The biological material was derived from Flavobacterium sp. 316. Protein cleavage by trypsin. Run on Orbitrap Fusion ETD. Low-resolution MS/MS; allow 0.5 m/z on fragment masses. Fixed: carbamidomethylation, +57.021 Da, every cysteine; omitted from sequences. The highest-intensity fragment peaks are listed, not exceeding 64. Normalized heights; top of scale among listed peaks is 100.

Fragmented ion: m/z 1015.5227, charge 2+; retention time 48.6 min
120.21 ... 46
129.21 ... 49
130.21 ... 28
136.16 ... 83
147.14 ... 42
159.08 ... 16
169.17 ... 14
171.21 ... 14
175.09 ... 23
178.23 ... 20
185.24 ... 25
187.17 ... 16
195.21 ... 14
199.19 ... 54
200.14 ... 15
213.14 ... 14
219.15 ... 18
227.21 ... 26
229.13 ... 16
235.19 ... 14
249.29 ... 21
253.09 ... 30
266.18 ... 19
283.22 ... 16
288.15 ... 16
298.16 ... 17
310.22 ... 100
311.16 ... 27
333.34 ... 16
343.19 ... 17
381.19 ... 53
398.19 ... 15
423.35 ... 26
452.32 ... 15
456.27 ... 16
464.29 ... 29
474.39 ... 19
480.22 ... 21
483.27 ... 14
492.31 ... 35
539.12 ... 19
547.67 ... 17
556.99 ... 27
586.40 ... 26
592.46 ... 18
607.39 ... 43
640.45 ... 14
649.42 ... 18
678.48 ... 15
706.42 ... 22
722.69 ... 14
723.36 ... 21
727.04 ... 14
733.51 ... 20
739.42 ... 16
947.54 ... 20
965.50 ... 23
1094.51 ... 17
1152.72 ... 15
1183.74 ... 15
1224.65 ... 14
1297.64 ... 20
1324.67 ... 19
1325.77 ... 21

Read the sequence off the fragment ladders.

The neutral mass calculated from the precursor m/z 1015.5227 and charge 2+ is 2029.031 Da.

The y ions, taken from the C-terminus, build up from water plus a proton (19.018):
y1 147.14: +128.12 = K/Q
y2 310.22: +163.08 = Y
y3 423.35: +113.13 = L/I
y4 586.40: +163.05 = Y
y5 733.51: +147.11 = F
y 1152.72: +419.21 = residues left unassigned
y 1324.67: +171.95 = a gap, perhaps A + T, or D + G
From the final y ion to the whole peptide (MH+): 705.37 = residues left unassigned

Reading from the N-terminal end, the b series starts at a proton (1.007):
b2 227.21: +226.20 = a gap, perhaps E + P, or L/I + L/I
b3 298.16: +70.95 = A
b5 492.31: +194.15 = a gap, perhaps G + H, or P + P
b6 607.39: +115.08 = D
b7 706.42: +99.03 = V
b 965.50: +259.08 = a gap, perhaps C(+57.02) + V, or K/Q + M
b 1183.74: +218.24 = a gap, perhaps A + F, or A + M(+15.99), or M + S
b 1297.64: +113.90 = N

Joining the ladders at b 965.50 and y 1152.72: 87.17 = S

Sequence with mass gaps: (226.20 Da)A(194.15 Da)DV(171.95 Da)S(218.24 Da)NFYLY(K/Q). Mass does not tell L from I, so L stands for either.

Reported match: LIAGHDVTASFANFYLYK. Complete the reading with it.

The gap of 226.20 is LI, calculated 226.168.
The gap of 194.15 is GH, calculated 194.080.
The gap of 171.95 is TA, calculated 172.085.
The gap of 218.24 is FA, calculated 218.106.
Peptide mass: 2029.031 Da (calculated).

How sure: 0.99
Peak annotations: 147.14 = y1, 310.22 = y2, 423.35 = y3, 586.40 = y4, 733.51 = y5, 1152.72 = y9, 1324.67 = y11, 227.21 = b2, 298.16 = b3, 492.31 = b5, 607.39 = b6, 706.42 = b7, 965.50 = b10, 483.27 = b10^2, 556.99 = b11^2, 1183.74 = b12, 592.46 = b12^2, 1297.64 = b13, 129.21 = y1-H2O, 474.39 = b5-H2O, 947.54 = b10-H2O, 1094.51 = b11-H2O, 199.19 = a2, 464.29 = a5, 678.48 = a7, 120.21 = immonium F, 136.16 = immonium Y